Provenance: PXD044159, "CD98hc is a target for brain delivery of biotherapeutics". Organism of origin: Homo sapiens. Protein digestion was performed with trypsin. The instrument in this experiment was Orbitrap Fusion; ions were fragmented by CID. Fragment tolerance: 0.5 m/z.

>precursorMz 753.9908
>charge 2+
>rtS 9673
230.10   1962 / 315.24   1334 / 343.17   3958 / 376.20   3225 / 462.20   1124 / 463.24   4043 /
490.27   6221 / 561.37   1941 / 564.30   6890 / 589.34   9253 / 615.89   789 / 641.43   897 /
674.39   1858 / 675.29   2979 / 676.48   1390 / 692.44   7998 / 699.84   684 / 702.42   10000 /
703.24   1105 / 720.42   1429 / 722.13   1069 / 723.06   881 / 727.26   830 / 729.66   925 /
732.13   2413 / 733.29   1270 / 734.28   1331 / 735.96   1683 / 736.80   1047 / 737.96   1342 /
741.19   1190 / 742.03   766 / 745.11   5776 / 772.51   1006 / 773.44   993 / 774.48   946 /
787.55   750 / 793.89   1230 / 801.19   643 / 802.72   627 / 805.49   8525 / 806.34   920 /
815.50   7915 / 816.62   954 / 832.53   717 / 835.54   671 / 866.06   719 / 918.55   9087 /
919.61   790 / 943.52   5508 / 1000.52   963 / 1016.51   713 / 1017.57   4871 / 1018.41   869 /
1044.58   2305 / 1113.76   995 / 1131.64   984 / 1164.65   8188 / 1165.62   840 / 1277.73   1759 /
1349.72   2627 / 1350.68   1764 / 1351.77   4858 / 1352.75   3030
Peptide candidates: {"(tmt)-LFVLLQTSK(tmt)": 0.99}
PTMs: a TMT 6/10/11-plex tag on the N-terminus and a TMT 6/10/11-plex tag on K9; Molecular formula: C66[13C]8H125N13[15N]2O17; Monoisotopic mass: 1505.9587 Da; Mass error: +5.5 ppm; Matched intensity: 74%; Protein's organism: Homo sapiens; Neutral mass: 1505.967 Da
Peak assignments:
  315.24 a1
  343.17 b1
  376.20 y1
  462.20 a2
  463.24 y2
  490.27 b2
  561.37 a3
  564.30 y3
  589.34 b3
  674.39 y4-H2O or a4
  675.29 y4-NH3
  676.48 y4-NH3 isotope
  692.44 y4
  702.42 b4
  703.24 b4 isotope
  745.11 precursor-H2O^2
  805.49 y5
  806.34 y5 isotope
  815.50 b5
  816.62 b5 isotope
  918.55 y6
  919.61 y6 isotope
  943.52 b6
  1000.52 y7-NH3
  1016.51 a7
  1017.57 y7
  1018.41 y7 isotope
  1044.58 b7
  1131.64 b8
  1164.65 y8
  1165.62 y8 isotope